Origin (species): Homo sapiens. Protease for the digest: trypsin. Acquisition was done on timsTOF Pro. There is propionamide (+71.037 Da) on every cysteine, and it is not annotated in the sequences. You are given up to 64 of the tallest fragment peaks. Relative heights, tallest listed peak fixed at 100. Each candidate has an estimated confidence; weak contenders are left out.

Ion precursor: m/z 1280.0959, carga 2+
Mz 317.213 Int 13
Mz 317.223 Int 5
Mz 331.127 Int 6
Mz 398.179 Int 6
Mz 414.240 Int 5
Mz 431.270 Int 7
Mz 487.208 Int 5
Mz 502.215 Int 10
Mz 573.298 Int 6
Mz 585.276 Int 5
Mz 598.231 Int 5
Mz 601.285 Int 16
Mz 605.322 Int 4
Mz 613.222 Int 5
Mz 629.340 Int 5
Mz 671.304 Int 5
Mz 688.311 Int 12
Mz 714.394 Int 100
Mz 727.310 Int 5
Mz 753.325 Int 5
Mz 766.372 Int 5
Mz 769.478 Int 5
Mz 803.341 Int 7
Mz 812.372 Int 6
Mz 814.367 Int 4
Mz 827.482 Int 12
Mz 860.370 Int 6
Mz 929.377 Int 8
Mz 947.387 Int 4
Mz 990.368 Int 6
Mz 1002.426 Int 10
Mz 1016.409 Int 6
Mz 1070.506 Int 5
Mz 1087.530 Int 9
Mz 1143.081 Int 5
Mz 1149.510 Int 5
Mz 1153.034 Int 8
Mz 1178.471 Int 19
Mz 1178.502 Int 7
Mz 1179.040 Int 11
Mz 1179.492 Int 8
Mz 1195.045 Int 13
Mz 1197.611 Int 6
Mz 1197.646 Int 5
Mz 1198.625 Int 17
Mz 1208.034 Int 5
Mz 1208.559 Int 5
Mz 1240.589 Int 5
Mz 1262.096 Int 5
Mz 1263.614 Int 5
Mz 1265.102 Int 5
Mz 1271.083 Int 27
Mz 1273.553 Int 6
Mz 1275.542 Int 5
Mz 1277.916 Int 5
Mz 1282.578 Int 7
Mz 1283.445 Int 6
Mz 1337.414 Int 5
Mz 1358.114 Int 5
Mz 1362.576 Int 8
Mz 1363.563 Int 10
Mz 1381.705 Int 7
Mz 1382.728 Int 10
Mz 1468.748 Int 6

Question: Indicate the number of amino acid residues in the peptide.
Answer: 26 amino acid residues.

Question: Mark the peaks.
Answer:
| m/z | ion |
|---|---|
| 714.39 | y6 |
| 1271.08 | precursor-H2O++ |
| 1178.47 | b13 |
| 601.29 | b6 |
| 1195.05 | y24++ |
| 688.31 | b7 |
| 827.48 | y7 |
| 502.22 | b5 |
| 929.38 | b10-H2O |
| 1362.58 | b15 |
| 803.34 | b8 |
| 431.27 | y4 |
| 1381.71 | y13 |
| 1468.75 | y14 |
| 860.37 | b9 |
| 1016.41 | b11-H2O |
| 1197.61 | y11 |
| 317.22 | y3 |
| 1275.54 | b14 |
| 414.24 | y4-NH3 |
| 947.39 | b10 |

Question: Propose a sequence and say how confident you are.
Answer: AVSEDVSN(deam)GSSGSPSPGDTLPWNLGK
Est. probability: 0.98
Other candidates: none

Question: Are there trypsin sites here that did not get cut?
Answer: Missed sites: 0.

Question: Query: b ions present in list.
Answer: b5, b6, b7, b8, b9, b10, b13, b14 and b15.

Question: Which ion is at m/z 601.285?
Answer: That peak, m/z 601.285, is b6: the first 6 residues (AVSEDV), charge 1+.

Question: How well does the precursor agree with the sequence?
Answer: The calculated m/z comes out at 1280.0959, for an error of 0.0 ppm.